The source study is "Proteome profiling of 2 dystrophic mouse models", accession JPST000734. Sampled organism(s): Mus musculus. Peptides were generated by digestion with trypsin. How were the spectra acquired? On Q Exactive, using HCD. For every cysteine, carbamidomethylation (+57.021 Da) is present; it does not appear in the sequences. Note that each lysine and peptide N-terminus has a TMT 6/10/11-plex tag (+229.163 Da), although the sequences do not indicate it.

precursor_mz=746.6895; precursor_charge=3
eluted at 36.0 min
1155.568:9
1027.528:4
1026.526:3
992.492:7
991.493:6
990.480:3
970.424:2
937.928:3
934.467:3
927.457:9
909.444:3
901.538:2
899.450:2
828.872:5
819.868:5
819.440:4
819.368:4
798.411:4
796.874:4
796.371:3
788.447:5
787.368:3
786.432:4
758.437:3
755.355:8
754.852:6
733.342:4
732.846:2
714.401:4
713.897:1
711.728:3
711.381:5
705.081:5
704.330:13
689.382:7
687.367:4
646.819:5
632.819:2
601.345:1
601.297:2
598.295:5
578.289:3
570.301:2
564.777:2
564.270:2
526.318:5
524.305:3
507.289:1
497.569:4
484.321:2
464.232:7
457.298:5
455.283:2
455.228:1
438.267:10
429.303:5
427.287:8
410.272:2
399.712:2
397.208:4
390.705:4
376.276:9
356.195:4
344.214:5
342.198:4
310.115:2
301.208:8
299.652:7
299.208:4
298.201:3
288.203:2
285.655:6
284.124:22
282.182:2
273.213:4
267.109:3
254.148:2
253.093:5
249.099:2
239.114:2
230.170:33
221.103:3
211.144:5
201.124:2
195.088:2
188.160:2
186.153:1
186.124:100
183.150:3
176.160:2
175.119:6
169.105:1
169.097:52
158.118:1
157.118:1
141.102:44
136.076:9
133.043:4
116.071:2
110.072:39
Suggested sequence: AHCLSEVEHDTM(+15.99)PADLPA (80%); AHCLSEVEHDTMP(+15.99)ADLPA (10%)
Same sequence; the site is what is uncertain.
Taxon: Mus musculus; Neutral mass: 2237.047 Da
Peak annotations under the best match: 301.208 -> b1; 438.267 -> b2; 598.295 -> b3; 299.652 -> b3^2+; 711.381 -> b4; 356.195 -> b4^2+; 798.411 -> b5; 399.712 -> b5^2+; 927.457 -> b6; 464.232 -> b6^2+; 1026.526 -> b7; 1155.568 -> b8; 578.289 -> b8^2+; 646.819 -> b9^2+; 704.330 -> b10^2+; 754.852 -> b11^2+; 169.097 -> y2-18; 282.182 -> y3-18; 397.208 -> y4-18; 390.705 -> b5-18^2+; 909.444 -> b6-18; 455.228 -> b6-18^2+; 819.368 -> b12-18^2+; 273.213 -> a1; 410.272 -> a2; 570.301 -> a3; 284.124 -> PAD internal; 110.072 -> immonium H; 133.043 -> immonium C(cam); 230.170 -> intact tag; 755.355 -> b11^2+ isotope; 819.868 -> b12-18^2+ isotope; 1027.528 -> b7 isotope